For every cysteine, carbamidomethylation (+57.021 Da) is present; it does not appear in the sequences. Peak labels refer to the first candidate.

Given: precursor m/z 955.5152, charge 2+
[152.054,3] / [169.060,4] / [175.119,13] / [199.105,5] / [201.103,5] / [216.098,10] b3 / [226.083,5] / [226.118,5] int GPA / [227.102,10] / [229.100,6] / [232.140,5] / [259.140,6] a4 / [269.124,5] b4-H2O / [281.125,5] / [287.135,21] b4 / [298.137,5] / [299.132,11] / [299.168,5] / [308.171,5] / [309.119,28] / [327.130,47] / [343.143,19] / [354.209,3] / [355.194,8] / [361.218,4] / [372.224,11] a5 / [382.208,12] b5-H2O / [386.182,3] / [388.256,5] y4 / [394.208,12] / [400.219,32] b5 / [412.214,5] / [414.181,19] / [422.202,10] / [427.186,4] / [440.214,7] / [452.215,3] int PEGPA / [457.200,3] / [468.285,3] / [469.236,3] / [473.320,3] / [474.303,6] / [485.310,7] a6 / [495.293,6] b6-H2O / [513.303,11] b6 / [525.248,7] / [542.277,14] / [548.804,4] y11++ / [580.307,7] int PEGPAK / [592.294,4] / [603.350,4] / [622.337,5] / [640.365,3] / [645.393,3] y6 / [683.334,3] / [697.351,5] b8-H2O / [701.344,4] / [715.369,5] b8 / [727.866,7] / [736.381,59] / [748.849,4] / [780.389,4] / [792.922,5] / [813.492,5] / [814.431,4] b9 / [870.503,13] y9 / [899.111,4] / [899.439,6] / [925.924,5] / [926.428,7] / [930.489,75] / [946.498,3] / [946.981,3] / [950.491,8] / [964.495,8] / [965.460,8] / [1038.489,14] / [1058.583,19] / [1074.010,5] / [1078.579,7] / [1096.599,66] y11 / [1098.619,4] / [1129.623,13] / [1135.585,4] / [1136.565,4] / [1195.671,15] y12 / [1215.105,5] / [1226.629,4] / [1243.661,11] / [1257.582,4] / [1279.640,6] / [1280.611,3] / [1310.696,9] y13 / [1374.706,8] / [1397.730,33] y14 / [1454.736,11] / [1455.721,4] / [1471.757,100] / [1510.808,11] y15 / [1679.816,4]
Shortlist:
1) TGGALISDVPEGPAKEAGLK (confidence 99%)
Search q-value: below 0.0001
Protein's organism: Ruegeria pomeroyi
Precursor neutral mass: 1909.016 Da

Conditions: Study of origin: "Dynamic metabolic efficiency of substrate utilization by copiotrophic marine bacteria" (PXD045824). The study covers Alteromonas macleodii and Ruegeria pomeroyi DSS-3. Experimental condition: strain: DSS-3; material: cells; medium: glucose + acetate. Proteolytic enzyme: trypsin. Acquisition instrument: Orbitrap Fusion.